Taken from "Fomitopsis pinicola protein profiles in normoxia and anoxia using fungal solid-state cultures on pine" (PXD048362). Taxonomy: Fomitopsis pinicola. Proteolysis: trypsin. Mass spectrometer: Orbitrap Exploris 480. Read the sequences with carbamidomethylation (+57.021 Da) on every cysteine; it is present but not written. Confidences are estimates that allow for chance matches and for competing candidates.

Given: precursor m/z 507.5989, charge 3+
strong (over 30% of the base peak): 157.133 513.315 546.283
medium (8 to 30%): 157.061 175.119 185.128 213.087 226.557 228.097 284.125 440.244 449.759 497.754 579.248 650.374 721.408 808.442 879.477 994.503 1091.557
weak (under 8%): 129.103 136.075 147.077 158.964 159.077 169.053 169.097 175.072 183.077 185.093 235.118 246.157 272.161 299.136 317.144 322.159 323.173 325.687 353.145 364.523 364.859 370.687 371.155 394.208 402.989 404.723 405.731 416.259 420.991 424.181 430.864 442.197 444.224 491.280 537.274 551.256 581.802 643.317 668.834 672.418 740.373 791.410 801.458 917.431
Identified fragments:
  175.119 y1 +R
  246.157 y2 +A
  416.259 y4 +AV
  513.315 y5 +P
  650.374 y6 +H
  325.687 y6^2
  721.408 y7 +A
  808.442 y8 +S
  404.723 y8^2
  879.477 y9 +A
  440.244 y9^2
  994.503 y10 +D
  497.754 y10^2
  1091.557 y11 +P
  546.283 y11^2
  581.802 y12^2 +A
  668.834 y14^2 +SS
  185.128 b2 +AI
  272.161 b3 +S
  791.410 y8-NH3
  537.274 y11-H2O^2
  157.133 a2
  147.077 int. SS-CO
  157.061 int. SS-H2O
  159.077 int. SA
  169.097 int. AP
  175.072 int. SS
  185.093 int. PD-CO
  213.087 int. PD
  235.118 int. HP
  284.125 int. APD
  371.155 int. SAPD
  579.248 int. PDASAH
Match: AISSAPDASAHPAVAR
Confidence: confident
Modified residues: none
Precursor mass error: +0.4 ppm
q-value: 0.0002